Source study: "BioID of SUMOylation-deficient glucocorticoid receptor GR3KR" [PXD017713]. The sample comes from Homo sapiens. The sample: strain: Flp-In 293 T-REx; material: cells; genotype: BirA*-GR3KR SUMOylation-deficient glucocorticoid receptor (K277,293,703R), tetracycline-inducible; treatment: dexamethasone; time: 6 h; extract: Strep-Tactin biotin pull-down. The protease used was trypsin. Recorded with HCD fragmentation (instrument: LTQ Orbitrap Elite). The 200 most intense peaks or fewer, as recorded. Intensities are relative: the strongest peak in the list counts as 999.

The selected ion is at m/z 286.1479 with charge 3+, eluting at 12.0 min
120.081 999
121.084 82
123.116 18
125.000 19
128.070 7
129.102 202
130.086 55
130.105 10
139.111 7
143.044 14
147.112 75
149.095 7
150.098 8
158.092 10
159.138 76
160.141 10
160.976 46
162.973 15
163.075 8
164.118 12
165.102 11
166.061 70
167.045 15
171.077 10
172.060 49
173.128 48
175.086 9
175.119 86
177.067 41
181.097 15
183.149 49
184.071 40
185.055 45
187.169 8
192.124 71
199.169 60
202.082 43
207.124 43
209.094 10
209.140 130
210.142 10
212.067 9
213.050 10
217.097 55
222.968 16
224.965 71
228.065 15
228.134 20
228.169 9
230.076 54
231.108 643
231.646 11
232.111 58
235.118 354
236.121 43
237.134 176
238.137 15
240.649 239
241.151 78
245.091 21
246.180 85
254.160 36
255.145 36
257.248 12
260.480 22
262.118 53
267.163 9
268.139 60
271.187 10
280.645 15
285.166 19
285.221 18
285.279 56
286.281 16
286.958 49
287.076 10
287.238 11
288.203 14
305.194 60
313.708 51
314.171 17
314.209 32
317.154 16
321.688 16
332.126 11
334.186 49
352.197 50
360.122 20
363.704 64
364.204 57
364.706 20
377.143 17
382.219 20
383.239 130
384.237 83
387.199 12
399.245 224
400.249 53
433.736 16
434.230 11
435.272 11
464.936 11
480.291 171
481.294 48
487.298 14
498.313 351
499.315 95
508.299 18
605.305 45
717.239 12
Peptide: FNDPHVK, probability 99%
Molecular formula: C39H57N11O11
Theoretical neutral mass: 855.4239 Da
Mass error: -2.4 ppm
Share of listed intensity explained: 36%
Backbone bonds with an ion: 5 of 6
Taxon: Homo sapiens
Order taken from the database: F1-N2
Explained peaks:
m/z 120.08: imm F
m/z 121.08: imm F iso1
m/z 129.10: y1-H2O
m/z 130.09: y1-NH3
m/z 130.11: y1-H2O iso1
m/z 147.11: y1
m/z 192.12: y3^2
m/z 228.17: y2-H2O
m/z 240.65: y4^2
m/z 241.15: y4^2 iso1
m/z 245.09: b2-NH3
m/z 246.18: y2
m/z 262.12: b2
m/z 334.19: internal PHV
m/z 360.12: b3-NH3
m/z 377.14: b3
m/z 383.24: y3
m/z 480.29: y4
m/z 481.29: y4 iso1